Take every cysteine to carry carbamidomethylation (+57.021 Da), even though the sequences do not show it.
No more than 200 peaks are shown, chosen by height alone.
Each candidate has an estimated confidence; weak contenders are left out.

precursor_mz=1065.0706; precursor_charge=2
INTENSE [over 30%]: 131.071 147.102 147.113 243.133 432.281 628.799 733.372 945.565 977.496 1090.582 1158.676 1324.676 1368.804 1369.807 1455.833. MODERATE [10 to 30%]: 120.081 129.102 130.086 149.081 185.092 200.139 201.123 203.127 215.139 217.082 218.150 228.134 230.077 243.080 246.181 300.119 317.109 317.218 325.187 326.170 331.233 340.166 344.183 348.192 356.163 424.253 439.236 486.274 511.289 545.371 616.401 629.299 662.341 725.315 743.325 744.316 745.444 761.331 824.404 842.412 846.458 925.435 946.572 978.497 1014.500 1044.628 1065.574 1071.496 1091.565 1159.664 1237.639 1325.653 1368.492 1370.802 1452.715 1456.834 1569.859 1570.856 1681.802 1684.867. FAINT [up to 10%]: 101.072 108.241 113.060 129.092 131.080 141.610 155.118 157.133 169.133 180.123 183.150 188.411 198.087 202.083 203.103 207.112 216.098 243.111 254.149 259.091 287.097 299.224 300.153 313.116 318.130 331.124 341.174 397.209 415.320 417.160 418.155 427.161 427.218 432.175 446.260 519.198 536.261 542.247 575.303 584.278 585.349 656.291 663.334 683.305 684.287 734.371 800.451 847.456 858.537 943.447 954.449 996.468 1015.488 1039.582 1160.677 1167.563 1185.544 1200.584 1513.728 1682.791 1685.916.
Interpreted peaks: y1 147.11; y2 218.15; y3 331.23; y4 432.28; y5 545.37; y6 616.40; y7 745.44; y8 858.54; y9 945.57; y10 1044.63; y11 1158.68; y13 1368.80; y14 1455.83; y15 1569.86; b2 243.13; b3 344.18; b7 761.33; b14 1513.73; y1-H2O 129.10; y1-NH3 130.09; y2-H2O 200.14; y2-NH3 201.12; b3-H2O 326.17; b4-H2O 427.22; b5-H2O 542.25; b6-H2O 656.29; b7-H2O 743.33; b7-NH3 744.32; b9-NH3 954.45; b11-NH3 1167.56; a2 215.14; internal-TTD-H2O 300.12; internal-TDN-H2O 313.12; internal-DNS 317.11; internal-TTD 318.13; internal-PIN 325.19; internal-TDN 331.12; internal-TDNS 418.16; internal-PINV 424.25; internal-TTDN 432.18; internal-PINVS 511.29; y9 13C 946.57; y13 13C 1369.81; y13 13C2 1370.80; y14 13C 1456.83; y15 13C 1570.86
Putative IDs:
* IETTDNSPINVSLEALTLAK	secure
Modifications: none
Formula: C92H157N23O34
Theoretical neutral mass: 2128.1263 Da
Mass error: +0.1 ppm
Share of listed intensity explained: 42%
Cleavages seen: 16 of 19
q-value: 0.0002
Measured neutral mass: 2128.127 Da

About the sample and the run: Proteolysis was carried out with trypsin. Spectra were acquired by HCD fragmentation; the instrument was Q Exactive HF.